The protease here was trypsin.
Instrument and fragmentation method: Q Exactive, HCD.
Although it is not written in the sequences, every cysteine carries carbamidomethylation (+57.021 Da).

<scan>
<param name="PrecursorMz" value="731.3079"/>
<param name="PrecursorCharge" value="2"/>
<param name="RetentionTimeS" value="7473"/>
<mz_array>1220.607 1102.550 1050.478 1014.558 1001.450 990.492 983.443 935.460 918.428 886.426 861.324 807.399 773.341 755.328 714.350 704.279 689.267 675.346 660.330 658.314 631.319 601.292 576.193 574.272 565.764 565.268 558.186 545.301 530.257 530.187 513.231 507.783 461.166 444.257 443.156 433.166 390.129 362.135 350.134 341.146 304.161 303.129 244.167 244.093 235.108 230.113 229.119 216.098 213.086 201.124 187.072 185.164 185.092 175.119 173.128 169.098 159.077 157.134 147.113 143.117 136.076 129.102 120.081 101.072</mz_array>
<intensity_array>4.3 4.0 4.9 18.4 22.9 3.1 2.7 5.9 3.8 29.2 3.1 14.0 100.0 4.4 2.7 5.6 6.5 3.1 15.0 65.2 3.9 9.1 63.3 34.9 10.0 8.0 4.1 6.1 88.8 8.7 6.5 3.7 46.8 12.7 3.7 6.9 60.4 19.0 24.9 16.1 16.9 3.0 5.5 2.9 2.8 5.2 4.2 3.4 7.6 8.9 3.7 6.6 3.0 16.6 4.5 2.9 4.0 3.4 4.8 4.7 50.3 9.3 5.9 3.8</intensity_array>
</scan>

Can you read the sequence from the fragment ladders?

The precursor has m/z 731.3079 and charge 2+, which gives a neutral mass of 1460.601 Da.

y fragments, read from the C-terminus, starting with one water and one proton (19.018):
y1 175.119: +156.101 = R
y2 304.161: +129.042 = E
y4 530.257: +226.096 = a gap that may be E + P (this step gives no order)
y5 601.292: +71.035 = A
y6 658.314: +57.022 = G
y7 773.341: +115.027 = D
y8 886.426: +113.085 = L/I
y9 1001.450: +115.024 = D
From the last y ion to the whole peptide (MH+): 460.16 = a gap (residues unknown)

Take a proton (1.007) as the start and read the b series from the N-terminus:
b? 390.129: +389.122 = a gap (residues unknown)
b? 461.166: +71.037 = A
b? 576.193: +115.027 = D
b? 861.324: +285.131 = a gap that may be E + R, or V + W (this step gives no order)

Putting the steps together: <389.122>ADLDGA<226.096>ER. This is not a full sequence. Read L as L or I.

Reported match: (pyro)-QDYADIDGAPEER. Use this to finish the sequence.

The gap of 389.122 is (pyro)-QDY, calculated 389.122.
The gap of 226.096 is PE, calculated 226.095.
The peptide's calculated mass is 1460.606 Da.

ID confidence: secure, 99%
Ion assignments:
773.341: y7
530.257: y4
658.314: y6
576.193: b5
390.129: b3
136.076: imm(Y)
461.166: b4
886.426: y8
350.134: int(DYA)
1001.450: y9
362.135: a3
304.161: y2
175.119: y1
341.146: int(DGAP)
601.292: y5
201.124: int(DI-CO)
513.231: y4-NH3
755.328: y7-H2O
229.119: int(DI)
558.186: b5-H2O
159.077: int(AD-CO)
101.072: imm(Q)
443.156: b4-H2O
187.072: int(AD)
861.324: b8
169.098: int(AP)
244.093: int(DGA)
235.108: int(YA)
983.443: y9-H2O